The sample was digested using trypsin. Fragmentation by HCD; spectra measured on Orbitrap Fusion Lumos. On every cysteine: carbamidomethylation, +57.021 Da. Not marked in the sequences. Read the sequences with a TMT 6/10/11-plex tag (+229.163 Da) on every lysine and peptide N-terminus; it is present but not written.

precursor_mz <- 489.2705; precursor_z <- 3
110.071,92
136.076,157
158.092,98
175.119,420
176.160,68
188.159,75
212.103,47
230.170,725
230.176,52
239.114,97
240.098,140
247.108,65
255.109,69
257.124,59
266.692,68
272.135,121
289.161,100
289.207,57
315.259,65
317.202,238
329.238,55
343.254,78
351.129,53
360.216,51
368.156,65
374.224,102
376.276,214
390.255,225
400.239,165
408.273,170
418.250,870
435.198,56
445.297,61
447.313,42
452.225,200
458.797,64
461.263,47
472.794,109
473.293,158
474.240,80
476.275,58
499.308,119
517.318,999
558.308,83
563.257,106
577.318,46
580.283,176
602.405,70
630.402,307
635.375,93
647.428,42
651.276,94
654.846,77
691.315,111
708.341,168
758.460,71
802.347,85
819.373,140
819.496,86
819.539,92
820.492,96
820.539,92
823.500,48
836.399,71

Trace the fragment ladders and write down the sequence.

The precursor ion at m/z 489.2705 carries charge 3+, so its neutral mass is 1464.790 Da.

For the y series, read from the C-terminus and start from water plus a proton (19.018):
y1 175.119: +156.101 = R
y2 289.161: +114.042 = N
y3 452.225: +163.064 = Y
y4 580.283: +128.058 = Q
y5 708.341: +128.058 = Q
y6 836.399: +128.058 = Q
From: last y ion; to: whole peptide (MH+); difference: 629.40 = an unread stretch

Here is the b series, read from the N-terminus and starting from a proton (1.007):
b1 317.202: +316.195 = S with the terminal +229.16
b2 418.250: +101.048 = T
b3 517.318: +99.068 = V
b4 630.402: +113.084 = L/I
b5 758.460: +128.058 = Q

The match is the peptide STVLQQQYNR. Its calculated mass is 1464.789 Da. The mass differences alone cannot distinguish L from I.

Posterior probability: 0.99
Fragment matches: 175.119 (y1), 289.161 (y2), 452.225 (y3), 580.283 (y4), 708.341 (y5), 836.399 (y6), 317.202 (b1), 418.250 (b2), 517.318 (b3), 630.402 (b4), 758.460 (b5), 158.092 (y1-17), 272.135 (y2-17), 435.198 (y3-17), 563.257 (y4-17), 691.315 (y5-17), 819.373 (y6-17), 400.239 (b2-18), 499.308 (b3-18), 289.207 (a1), 390.255 (a2), 602.405 (a4), 257.124 (QQ internal), 136.076 (immonium Y), 230.170 (whole tag)